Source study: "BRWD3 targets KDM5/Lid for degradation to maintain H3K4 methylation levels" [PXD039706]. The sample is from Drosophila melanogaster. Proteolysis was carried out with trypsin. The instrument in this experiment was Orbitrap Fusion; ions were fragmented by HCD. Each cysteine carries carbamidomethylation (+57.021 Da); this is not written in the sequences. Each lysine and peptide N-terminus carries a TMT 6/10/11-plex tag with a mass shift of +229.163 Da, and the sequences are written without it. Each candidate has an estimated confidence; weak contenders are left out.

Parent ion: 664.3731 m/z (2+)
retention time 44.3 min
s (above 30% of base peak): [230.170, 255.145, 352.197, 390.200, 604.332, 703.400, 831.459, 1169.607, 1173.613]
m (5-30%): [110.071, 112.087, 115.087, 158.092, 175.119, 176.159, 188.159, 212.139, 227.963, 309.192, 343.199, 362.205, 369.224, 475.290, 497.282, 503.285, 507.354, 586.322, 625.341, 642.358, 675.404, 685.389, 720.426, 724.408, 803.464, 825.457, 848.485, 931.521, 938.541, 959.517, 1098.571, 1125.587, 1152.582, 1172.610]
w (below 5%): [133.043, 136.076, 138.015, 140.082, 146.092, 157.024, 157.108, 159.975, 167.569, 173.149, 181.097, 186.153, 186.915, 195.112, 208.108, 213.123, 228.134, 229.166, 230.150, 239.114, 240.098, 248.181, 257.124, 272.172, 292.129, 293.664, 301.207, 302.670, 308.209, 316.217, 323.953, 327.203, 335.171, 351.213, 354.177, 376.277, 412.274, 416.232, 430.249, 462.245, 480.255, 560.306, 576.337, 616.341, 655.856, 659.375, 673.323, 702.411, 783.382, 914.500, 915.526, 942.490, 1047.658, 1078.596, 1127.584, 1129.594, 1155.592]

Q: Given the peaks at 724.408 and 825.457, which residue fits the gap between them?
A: The observed gap, 101.049, agrees with the residue mass of threonine (T), 101.048.

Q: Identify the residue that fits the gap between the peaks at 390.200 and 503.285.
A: The match is leucine or isoleucine (L/I): gap 113.085, residue mass 113.084.

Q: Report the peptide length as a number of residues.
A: Residues: 9.

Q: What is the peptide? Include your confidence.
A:
* CITVQQPPR [0.99]

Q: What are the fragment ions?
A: 352.197 -> y(3)-NH3, 831.459 -> b(5), 230.170 -> intact tag, 390.200 -> b(1), 703.400 -> b(4), 604.332 -> b(3), 255.145 -> y(2)-NH3, 825.457 -> y(7), 369.224 -> y(3), 959.517 -> b(6), 938.541 -> y(8), 362.205 -> a(1), 175.119 -> y(1), 503.285 -> b(2), 685.389 -> b(4)-H2O, 586.322 -> b(3)-H2O, 724.408 -> y(6), 475.290 -> a(2), 625.341 -> y(5), 158.092 -> y(1)-NH3, 931.521 -> a(6), 803.464 -> a(5), 112.087 -> immonium R-NH3, 675.404 -> a(4), 497.282 -> y(4), 576.337 -> a(3), 272.172 -> y(2), 351.213 -> y(3)-H2O, 257.124 -> internal-QQ, 228.134 -> internal-VQ, 195.112 -> internal-PP, 157.108 -> y(1)-H2O, 942.490 -> b(6)-NH3, 480.255 -> y(4)-NH3, 133.043 -> immonium C(cam), 655.856 -> p-NH3²⁺, 354.177 -> internal-QQP

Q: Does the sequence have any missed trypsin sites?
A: None present.

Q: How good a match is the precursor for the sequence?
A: Theory gives m/z 664.3713; the error is then +2.7 ppm.

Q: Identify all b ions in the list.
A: b1, b2, b3, b4, b5 and b6.

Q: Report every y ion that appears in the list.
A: y1, y2, y3, y4, y5, y6, y7 and y8.